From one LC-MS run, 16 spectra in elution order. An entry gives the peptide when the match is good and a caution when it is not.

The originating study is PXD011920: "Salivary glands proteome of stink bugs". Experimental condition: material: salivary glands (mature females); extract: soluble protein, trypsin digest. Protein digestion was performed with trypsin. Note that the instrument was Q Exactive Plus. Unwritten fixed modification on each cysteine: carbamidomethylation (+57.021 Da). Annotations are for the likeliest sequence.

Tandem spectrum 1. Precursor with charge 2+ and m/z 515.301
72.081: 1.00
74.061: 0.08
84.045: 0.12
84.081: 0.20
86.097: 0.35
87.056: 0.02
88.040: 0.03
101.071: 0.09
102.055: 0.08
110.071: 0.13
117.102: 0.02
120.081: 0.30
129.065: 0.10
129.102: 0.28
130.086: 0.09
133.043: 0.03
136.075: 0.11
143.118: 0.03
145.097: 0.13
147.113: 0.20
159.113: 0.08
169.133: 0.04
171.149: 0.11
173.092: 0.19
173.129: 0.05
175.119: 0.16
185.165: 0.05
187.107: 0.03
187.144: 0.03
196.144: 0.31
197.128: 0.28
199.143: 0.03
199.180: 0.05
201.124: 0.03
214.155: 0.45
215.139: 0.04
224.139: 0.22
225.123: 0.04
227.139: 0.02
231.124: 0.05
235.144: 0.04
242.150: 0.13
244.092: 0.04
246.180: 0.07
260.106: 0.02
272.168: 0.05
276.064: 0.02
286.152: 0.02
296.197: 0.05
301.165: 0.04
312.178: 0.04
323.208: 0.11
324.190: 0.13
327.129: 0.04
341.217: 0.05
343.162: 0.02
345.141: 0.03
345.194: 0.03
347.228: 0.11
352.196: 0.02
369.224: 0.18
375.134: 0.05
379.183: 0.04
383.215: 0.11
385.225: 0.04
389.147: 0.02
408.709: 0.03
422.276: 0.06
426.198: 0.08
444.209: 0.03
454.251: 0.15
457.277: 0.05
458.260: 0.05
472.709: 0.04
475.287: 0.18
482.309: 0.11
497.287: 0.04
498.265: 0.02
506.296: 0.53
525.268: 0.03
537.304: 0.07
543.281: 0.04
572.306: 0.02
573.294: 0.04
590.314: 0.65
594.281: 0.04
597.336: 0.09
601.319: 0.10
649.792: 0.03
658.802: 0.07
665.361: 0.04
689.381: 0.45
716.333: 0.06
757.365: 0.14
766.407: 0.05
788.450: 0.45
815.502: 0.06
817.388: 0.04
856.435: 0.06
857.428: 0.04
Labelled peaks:
72.081 → Imm-V
74.061 → Imm-T
84.045 → Imm-Q-NH3
84.081 → Imm-K-NH3
86.097 → Imm-L/I
101.071 → a(1)+
129.102 → y(1)-H2O+
130.086 → y(1)-NH3+
147.113 → y(1)+
171.149 → internal VV-CO
173.129 → internal TV-CO
199.143 → internal VV
201.124 → internal TV
214.155 → a(2)+
224.139 → b(2)-H2O+
225.123 → b(2)-NH3+
242.150 → b(2)+
244.092 → internal N(+0.98)Q
246.180 → y(2)+
323.208 → b(3)-H2O+
324.190 → b(3)-NH3+
327.129 → internal N(+0.98)QT-H2O
341.217 → b(3)+
343.162 → internal VN(+0.98)Q
345.141 → internal N(+0.98)QT
345.194 → y(6)++
347.228 → y(3)+
422.276 → b(4)-H2O+
444.209 → internal VN(+0.98)QT
457.277 → y(4)-H2O+
458.260 → y(4)-NH3+
475.287 → y(4)+
506.296 → precursor-H2O++
537.304 → b(5)-H2O+
572.306 → y(5)-H2O+
590.314 → y(5)+
665.361 → b(6)-H2O+
689.381 → y(6)+
766.407 → b(7)-H2O+
788.450 → y(7)+
ID: QIVVN(+0.98)QTVK (very high)
Calculated monoisotopic mass: 1028.5866 Da | Bonds covered: 7 of 8 | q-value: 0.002

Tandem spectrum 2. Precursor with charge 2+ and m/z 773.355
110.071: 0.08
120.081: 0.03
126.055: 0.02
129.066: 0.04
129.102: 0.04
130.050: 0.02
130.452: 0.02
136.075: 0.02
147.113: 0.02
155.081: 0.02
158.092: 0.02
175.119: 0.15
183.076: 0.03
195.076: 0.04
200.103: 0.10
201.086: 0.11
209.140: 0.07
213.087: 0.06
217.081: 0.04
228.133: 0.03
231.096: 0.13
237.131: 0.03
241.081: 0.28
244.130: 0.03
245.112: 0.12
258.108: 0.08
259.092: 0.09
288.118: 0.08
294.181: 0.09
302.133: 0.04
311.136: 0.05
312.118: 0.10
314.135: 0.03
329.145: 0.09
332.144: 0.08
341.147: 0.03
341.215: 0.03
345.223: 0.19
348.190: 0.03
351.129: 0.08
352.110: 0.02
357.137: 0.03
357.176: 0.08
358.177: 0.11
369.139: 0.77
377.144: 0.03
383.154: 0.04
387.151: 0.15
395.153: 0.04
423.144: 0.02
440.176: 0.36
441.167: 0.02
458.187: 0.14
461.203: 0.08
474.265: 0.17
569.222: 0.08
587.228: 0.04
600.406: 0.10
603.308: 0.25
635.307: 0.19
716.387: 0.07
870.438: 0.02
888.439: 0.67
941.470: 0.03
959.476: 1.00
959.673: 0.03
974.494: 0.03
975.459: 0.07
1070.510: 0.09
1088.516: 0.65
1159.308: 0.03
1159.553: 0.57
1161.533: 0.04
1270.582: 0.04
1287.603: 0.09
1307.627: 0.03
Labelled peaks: -
ID: none found

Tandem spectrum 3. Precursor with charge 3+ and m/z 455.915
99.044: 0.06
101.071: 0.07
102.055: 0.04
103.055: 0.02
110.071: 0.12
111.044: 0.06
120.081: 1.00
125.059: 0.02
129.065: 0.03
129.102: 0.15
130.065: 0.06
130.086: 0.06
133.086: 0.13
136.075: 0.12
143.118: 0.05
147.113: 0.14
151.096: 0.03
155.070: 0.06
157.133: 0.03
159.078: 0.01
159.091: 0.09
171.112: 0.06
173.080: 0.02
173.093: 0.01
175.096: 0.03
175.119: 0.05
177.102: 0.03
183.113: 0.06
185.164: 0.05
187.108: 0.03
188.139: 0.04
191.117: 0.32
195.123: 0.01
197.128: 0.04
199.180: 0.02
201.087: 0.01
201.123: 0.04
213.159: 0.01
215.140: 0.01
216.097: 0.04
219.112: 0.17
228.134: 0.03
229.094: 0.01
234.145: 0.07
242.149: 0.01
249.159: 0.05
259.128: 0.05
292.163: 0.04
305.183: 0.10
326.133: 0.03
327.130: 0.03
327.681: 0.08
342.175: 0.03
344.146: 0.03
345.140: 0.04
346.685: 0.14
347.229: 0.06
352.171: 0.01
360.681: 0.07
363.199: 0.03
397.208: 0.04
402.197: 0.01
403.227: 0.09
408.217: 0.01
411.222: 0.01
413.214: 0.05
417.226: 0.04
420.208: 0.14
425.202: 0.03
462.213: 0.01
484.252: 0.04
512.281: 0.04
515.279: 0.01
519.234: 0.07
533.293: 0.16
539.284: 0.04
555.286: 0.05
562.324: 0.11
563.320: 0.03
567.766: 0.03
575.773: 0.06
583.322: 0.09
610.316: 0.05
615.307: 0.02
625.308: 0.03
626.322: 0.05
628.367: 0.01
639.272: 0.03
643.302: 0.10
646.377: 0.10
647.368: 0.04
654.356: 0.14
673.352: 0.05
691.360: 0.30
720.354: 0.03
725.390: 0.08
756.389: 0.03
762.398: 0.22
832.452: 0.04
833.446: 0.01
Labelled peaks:
110.071 → Imm-H
129.102 → y(1)-H2O+
130.086 → y(1)-NH3+
147.113 → y(1)+
159.091 → Imm-W
259.128 → b(5)-NH3++
305.183 → y(3)+
352.171 → b(6)-NH3++
360.681 → b(6)++
402.197 → y(4)-H2O+
408.217 → b(7)-H2O++
417.226 → b(7)++
420.208 → y(4)+
515.279 → y(5)-H2O+
533.293 → y(5)+
610.316 → b(11)++
628.367 → y(6)-H2O+
646.377 → y(6)+
720.354 → b(6)+
832.452 → y(7)+
833.446 → b(7)+
ID: HKNPGWILN(+0.98)GTK (very high)
Calculated monoisotopic mass: 1364.7201 Da | Bonds covered: 6 of 11 | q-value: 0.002

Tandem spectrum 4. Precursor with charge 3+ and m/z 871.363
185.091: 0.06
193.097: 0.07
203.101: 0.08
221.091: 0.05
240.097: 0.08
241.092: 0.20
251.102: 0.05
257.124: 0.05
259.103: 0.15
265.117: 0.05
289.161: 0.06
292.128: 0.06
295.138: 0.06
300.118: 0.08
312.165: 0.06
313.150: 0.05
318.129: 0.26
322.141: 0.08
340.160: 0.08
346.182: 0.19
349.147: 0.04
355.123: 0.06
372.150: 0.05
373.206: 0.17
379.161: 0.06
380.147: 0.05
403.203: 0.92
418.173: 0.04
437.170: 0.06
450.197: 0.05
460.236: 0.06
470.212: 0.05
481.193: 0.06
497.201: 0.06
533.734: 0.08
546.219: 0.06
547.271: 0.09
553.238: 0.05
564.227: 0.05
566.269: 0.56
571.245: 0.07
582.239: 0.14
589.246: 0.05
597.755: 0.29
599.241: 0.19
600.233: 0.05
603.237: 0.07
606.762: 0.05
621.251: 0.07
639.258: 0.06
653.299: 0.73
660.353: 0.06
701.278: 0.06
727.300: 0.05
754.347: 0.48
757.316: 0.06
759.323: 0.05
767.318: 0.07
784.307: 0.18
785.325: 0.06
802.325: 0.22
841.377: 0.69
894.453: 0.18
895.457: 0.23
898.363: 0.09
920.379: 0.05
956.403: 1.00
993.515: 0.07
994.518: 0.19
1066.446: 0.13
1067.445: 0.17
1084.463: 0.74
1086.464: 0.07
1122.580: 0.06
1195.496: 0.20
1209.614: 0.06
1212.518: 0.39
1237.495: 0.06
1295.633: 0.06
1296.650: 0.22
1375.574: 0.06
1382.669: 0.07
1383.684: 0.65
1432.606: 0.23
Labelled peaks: -
ID: no confident match

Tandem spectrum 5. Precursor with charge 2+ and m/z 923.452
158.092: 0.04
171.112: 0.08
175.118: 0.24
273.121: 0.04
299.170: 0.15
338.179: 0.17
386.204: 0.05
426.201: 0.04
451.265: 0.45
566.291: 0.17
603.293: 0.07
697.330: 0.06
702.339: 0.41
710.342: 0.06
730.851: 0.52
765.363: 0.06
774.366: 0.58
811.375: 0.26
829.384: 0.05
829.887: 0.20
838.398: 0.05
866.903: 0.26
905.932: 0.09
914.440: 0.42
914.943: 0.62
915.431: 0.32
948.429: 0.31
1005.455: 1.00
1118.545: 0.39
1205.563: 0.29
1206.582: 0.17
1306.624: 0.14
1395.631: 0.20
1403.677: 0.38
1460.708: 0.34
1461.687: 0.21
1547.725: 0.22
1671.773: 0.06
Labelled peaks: -
ID: none found

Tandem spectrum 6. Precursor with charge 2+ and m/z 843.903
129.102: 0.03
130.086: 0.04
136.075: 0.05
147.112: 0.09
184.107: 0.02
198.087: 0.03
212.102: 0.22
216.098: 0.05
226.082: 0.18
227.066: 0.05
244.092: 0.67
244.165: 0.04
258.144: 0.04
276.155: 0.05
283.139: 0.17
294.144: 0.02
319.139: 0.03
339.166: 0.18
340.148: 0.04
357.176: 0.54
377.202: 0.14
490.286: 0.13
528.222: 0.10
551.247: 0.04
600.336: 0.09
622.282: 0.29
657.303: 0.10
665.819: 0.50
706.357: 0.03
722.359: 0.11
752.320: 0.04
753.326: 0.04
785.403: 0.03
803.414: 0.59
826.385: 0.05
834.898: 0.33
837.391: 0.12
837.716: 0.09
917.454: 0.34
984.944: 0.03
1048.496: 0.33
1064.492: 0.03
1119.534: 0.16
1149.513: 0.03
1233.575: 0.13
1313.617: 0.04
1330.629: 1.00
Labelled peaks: -
ID: no peptide assigned

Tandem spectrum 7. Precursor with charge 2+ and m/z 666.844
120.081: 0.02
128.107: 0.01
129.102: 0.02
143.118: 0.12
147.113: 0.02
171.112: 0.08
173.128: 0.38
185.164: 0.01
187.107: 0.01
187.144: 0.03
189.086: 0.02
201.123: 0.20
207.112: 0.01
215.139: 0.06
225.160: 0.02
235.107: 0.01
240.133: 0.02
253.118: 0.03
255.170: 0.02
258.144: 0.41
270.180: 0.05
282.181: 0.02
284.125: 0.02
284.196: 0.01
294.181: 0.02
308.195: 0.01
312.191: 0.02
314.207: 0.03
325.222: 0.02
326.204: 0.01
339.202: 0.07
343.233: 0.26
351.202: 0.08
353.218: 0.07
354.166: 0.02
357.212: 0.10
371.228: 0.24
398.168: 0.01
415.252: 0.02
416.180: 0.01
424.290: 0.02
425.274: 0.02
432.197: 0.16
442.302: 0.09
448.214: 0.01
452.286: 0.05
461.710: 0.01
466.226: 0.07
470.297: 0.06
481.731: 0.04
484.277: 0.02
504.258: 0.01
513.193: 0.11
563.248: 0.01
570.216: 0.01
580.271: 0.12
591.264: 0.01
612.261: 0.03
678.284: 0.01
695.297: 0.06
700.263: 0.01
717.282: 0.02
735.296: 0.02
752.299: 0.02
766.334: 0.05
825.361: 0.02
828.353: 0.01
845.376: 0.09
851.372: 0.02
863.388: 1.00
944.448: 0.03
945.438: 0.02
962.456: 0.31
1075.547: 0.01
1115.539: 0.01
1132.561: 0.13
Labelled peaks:
120.081 → Imm-F
129.102 → y(1)-H2O+
143.118 → internal IG-CO
147.113 → y(1)+
171.112 → internal IG
173.128 → a(2)+
201.123 → b(2)+
240.133 → b(3)-H2O+
258.144 → b(3)+
270.180 → internal GIV
284.125 → internal PAD
284.196 → internal IGI
294.181 → y(2)+
343.233 → a(4)+
351.202 → y(3)+
353.218 → b(4)-H2O+
371.228 → b(4)+
398.168 → internal PADN
432.197 → y(8)++
442.302 → a(5)+
452.286 → b(5)-H2O+
466.226 → y(4)+
470.297 → b(5)+
481.731 → y(9)++
513.193 → internal PADNN(+0.98)
563.248 → y(5)-NH3+
570.216 → internal PADNN(+0.98)G
580.271 → y(5)+
695.297 → y(6)+
766.334 → y(7)+
845.376 → y(8)-H2O+
863.388 → y(8)+
944.448 → y(9)-H2O+
962.456 → y(9)+
1075.547 → y(10)+
1115.539 → y(11)-NH3+
1132.561 → y(11)+
ID: SIGIVPADNN(+0.98)GFK (very high)
Calculated monoisotopic mass: 1331.6721 Da | Bonds covered: 11 of 12 | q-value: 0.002

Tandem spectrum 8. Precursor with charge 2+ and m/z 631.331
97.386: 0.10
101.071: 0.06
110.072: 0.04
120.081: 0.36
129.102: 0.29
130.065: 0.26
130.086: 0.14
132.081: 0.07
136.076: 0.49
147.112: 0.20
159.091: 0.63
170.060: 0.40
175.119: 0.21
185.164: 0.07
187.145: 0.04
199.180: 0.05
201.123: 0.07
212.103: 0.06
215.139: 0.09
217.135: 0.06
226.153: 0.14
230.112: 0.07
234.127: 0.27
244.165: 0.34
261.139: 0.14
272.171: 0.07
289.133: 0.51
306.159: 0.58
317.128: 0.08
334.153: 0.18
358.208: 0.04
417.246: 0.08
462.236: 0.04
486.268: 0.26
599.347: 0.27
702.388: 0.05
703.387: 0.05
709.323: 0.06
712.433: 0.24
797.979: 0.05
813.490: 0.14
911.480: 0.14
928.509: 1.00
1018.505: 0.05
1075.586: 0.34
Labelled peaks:
101.071 → Imm-Q
120.081 → Imm-F
129.102 → y(1)-H2O+
130.086 → y(1)-NH3+
147.112 → y(1)+
159.091 → Imm-W
187.145 → internal TI-CO
215.139 → internal TI
226.153 → y(2)-H2O+
244.165 → y(2)+
306.159 → a(2)+
334.153 → b(2)+
486.268 → y(4)+
599.347 → y(5)+
712.433 → y(6)+
813.490 → y(7)+
911.480 → y(8)-NH3+
928.509 → y(8)+
1018.505 → b(8)+
1075.586 → y(9)+
ID: WFN(+0.98)TIINQPK (very high)
Calculated monoisotopic mass: 1260.6503 Da | Bonds covered: 8 of 9 | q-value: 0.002

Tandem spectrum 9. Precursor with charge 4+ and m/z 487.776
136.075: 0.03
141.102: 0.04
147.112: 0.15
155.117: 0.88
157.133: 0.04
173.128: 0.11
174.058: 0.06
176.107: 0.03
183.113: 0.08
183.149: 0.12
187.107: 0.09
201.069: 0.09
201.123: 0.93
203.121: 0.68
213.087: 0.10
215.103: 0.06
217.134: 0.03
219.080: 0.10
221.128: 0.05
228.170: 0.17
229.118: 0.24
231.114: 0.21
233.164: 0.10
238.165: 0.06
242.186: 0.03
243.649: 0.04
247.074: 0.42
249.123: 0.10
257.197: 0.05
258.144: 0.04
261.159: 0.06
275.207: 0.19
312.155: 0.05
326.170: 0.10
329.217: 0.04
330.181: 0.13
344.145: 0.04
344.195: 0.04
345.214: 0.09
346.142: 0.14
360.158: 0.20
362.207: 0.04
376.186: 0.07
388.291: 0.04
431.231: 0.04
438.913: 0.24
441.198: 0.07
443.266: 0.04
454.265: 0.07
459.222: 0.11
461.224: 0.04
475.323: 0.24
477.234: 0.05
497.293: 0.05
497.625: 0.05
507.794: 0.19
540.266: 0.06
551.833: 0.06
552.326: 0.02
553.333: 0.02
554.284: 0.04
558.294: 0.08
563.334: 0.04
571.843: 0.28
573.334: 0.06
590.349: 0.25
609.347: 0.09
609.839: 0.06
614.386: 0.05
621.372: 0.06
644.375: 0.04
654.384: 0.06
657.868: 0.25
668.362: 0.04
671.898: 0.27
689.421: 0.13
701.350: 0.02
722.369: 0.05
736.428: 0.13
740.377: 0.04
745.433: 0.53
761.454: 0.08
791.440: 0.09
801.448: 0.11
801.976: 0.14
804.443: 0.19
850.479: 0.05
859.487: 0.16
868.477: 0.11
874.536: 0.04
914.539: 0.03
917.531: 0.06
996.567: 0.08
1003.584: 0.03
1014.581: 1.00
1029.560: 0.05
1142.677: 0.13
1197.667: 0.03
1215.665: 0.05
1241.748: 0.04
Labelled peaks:
147.112 → y(1)+
173.128 → internal TV-CO
183.113 → internal TV-H2O
187.107 → internal AE(+14.02)-CO
201.123 → internal TV
203.121 → a(2)+
215.103 → internal AE(+14.02)
219.080 → internal MD-CO
221.128 → internal FT-CO
228.170 → internal VK
229.118 → internal DL
231.114 → b(2)+
233.164 → internal LF-CO
238.165 → y(4)++
242.186 → internal IK
247.074 → internal MD
249.123 → internal FT
257.197 → y(2)-H2O+
261.159 → internal LF
275.207 → y(2)+
326.170 → internal PID
329.217 → internal TVK
344.195 → internal LFT-H2O
345.214 → y(6)++
346.142 → b(3)+
360.158 → internal MDL
362.207 → internal LFT
376.186 → internal DLF
388.291 → y(3)+
431.231 → a(4)+
454.265 → internal KPID
459.222 → b(4)+
475.323 → y(4)+
477.234 → internal DLFT
497.293 → y(13)+++
497.625 → y(13)+++ isotope
507.794 → y(9)++
540.266 → internal PIDAE(+14.02)
563.334 → y(10)-NH3++
571.843 → y(10)++
573.334 → y(15)+++
621.372 → y(11)++
671.898 → y(12)++
689.421 → y(6)+
736.428 → y(13)-H2O++
745.433 → y(13)++
801.976 → y(14)++
804.443 → y(7)+
850.479 → y(15)-H2O++
859.487 → y(15)++
917.531 → y(8)+
996.567 → y(9)-H2O+
1014.581 → y(9)+
1142.677 → y(10)+
1241.748 → y(11)+
ID: VMDLFTVKPIDAE(+14.02)SIKK (high)
Calculated monoisotopic mass: 1947.0751 Da | Bonds covered: 14 of 16 | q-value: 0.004

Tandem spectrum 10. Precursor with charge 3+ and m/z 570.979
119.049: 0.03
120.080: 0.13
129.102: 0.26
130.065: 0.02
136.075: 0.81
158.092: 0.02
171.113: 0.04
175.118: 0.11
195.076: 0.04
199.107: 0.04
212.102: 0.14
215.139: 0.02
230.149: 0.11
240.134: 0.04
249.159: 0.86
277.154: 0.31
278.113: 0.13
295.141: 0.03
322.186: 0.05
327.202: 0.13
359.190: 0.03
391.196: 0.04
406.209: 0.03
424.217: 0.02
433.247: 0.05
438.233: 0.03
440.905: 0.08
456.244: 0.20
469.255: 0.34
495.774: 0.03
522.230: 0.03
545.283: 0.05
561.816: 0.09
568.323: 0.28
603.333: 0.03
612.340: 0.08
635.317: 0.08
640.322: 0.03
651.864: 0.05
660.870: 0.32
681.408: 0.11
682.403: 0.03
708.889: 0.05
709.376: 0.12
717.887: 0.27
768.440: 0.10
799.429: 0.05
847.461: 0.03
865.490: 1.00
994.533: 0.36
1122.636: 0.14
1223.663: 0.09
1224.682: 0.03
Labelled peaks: -
ID: unknown

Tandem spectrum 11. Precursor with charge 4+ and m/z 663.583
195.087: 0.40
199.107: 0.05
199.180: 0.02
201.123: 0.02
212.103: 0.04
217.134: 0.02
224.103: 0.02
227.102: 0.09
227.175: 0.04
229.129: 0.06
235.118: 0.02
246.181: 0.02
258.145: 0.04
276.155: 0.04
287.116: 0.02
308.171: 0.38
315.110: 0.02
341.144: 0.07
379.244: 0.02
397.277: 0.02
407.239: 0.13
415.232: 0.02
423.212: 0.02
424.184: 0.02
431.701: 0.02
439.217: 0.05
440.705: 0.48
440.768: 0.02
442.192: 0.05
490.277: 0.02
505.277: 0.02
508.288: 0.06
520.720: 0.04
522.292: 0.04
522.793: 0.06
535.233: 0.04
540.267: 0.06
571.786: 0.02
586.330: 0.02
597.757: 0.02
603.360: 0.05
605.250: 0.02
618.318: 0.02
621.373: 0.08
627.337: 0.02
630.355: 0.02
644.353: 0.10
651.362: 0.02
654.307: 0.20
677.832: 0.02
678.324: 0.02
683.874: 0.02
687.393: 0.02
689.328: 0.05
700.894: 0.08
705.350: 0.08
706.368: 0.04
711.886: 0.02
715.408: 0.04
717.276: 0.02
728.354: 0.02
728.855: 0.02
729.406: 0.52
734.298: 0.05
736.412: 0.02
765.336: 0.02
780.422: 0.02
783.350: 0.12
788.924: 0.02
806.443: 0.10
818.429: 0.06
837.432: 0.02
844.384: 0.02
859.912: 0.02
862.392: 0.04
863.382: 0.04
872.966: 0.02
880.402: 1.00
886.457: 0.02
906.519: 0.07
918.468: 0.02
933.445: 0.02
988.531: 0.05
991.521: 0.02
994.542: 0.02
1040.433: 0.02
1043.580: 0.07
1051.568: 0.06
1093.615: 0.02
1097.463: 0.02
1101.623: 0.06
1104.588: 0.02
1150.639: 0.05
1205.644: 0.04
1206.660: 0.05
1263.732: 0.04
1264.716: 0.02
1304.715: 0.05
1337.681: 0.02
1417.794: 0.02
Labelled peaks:
195.087 → b(2)+
212.103 → internal GPG
258.145 → y(2)-H2O+
276.155 → y(2)+
308.171 → b(3)+
315.110 → internal PGC
379.244 → a(4)+
407.239 → b(4)+
415.232 → internal PFLG
423.212 → internal WVH
439.217 → y(3)+
490.277 → b(5)-H2O+
508.288 → b(5)+
522.292 → b(9)++
522.793 → b(9)++ isotope
603.360 → b(6)-H2O+
621.373 → b(6)+
644.353 → b(11)++
700.894 → b(12)++
729.406 → b(13)++
806.443 → b(15)++
886.457 → b(16)++
906.519 → b(8)+
1043.580 → b(9)+
ID: GHLVTLWVHPFLGPGCPPNMYEK via the M+2 peak (high)
Calculated monoisotopic mass: 2648.3032 Da | Bonds covered: 14 of 22

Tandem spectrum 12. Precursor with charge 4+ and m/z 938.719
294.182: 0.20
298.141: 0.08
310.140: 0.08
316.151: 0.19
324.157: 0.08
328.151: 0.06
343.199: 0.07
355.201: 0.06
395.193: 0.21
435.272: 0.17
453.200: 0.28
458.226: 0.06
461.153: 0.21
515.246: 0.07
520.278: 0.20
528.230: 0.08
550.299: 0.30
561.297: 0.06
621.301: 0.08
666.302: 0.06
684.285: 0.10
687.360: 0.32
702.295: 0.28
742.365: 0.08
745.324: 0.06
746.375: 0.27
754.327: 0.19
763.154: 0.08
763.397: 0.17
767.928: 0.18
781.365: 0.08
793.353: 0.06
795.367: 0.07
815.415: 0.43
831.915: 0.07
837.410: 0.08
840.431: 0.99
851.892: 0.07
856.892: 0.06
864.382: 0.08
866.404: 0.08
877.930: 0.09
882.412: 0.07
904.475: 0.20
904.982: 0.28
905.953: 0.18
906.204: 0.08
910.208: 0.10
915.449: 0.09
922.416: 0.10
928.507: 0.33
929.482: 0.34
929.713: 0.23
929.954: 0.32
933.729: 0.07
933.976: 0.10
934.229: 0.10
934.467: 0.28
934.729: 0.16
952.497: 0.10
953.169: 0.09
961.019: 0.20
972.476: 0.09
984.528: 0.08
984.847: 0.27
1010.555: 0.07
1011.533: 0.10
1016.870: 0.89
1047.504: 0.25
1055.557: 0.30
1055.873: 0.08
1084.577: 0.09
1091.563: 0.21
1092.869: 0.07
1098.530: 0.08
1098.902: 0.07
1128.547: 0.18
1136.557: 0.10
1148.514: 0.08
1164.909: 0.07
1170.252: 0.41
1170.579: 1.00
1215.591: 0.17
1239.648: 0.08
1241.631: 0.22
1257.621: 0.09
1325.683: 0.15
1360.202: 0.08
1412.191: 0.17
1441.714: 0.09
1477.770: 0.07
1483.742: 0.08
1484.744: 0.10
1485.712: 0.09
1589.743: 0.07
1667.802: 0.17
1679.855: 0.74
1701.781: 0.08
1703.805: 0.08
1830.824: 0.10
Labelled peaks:
310.140 → internal DPP
343.199 → b(3)+
435.272 → y(3)+
458.226 → b(4)+
461.153 → internal TDED
550.299 → y(4)+
684.285 → b(6)-H2O+
687.360 → y(5)+
702.295 → b(6)+
742.365 → y(12)++
815.415 → y(6)+
831.915 → y(14)-NH3++
840.431 → y(14)++
904.475 → y(15)++
904.982 → y(15)++ isotope
928.507 → y(7)+
933.976 → precursor-H2O++++
934.229 → precursor-H2O++++ isotope
952.497 → y(24)+++
961.019 → y(16)++
984.847 → y(25)+++
1010.555 → y(17)++
1091.563 → y(8)+
1170.579 → y(30)+++
1325.683 → y(10)+
1412.191 → b(25)++
1483.742 → y(12)+
1484.744 → y(12)+ isotope
1679.855 → y(14)+
1830.824 → b(16)+
ID: LQTDEDPPHAYSQ(+0.98)TFVLKPVGTSFYIQHDIFR via the M+1 peak (moderate); LQTDEDPPHAYSQTFVLKPVGTSFYIQHDIFR via the M+2 peak (very low)
The extra dalton could be deamidation or an isotope peak.

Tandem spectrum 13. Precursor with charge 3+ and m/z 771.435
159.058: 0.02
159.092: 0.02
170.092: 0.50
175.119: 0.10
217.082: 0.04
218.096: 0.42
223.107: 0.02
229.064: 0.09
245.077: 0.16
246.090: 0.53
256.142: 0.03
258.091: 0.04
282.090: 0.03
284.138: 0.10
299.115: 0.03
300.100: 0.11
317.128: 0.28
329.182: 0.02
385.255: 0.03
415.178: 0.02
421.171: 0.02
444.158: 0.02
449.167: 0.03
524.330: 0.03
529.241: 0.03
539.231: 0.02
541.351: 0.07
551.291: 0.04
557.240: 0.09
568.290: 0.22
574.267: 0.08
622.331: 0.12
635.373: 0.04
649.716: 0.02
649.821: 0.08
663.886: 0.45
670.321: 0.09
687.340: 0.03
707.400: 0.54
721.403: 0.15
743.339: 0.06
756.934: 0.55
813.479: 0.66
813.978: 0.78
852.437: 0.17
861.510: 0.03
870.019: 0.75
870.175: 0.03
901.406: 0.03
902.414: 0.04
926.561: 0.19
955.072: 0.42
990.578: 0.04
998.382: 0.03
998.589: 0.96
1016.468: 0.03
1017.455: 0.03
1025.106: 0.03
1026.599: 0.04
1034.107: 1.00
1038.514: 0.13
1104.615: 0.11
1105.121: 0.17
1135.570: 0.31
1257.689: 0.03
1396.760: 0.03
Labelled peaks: -
ID: unknown

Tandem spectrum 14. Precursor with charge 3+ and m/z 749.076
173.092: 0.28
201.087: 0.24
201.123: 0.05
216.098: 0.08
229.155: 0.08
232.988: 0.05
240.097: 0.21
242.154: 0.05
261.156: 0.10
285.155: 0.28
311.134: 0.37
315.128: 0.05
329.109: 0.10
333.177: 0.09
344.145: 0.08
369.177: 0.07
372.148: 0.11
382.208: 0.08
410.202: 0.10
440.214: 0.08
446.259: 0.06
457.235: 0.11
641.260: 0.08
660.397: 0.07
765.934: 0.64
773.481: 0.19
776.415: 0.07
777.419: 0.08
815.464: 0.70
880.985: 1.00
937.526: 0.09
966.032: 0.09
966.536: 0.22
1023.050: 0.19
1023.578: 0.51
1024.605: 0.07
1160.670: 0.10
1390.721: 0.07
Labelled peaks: -
ID: no peptide assigned

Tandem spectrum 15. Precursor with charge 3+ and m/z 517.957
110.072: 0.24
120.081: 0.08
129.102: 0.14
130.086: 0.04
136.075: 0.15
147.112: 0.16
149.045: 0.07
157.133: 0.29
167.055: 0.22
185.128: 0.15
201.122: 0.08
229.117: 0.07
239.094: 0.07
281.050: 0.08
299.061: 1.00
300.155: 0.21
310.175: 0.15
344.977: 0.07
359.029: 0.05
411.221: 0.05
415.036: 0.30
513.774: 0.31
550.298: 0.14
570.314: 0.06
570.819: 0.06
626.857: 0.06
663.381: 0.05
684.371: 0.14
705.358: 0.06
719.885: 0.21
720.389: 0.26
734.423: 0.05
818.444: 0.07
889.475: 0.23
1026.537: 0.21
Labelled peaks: -
ID: unassigned

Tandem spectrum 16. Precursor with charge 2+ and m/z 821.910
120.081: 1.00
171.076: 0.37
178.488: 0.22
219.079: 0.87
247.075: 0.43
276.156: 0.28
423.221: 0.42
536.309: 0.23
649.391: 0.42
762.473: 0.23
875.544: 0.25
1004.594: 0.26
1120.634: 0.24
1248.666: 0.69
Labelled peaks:
120.081 → Imm-F
219.079 → a(2)+
247.075 → b(2)+
276.156 → y(2)+
423.221 → y(3)+
536.309 → y(4)+
649.391 → y(5)+
762.473 → y(6)+
875.544 → y(7)+
1004.594 → y(8)+
1248.666 → y(10)+
ID: DMFEDELILLFEK via the M+1 peak (very high)
Calculated monoisotopic mass: 1640.8008 Da | Bonds covered: 9 of 12 | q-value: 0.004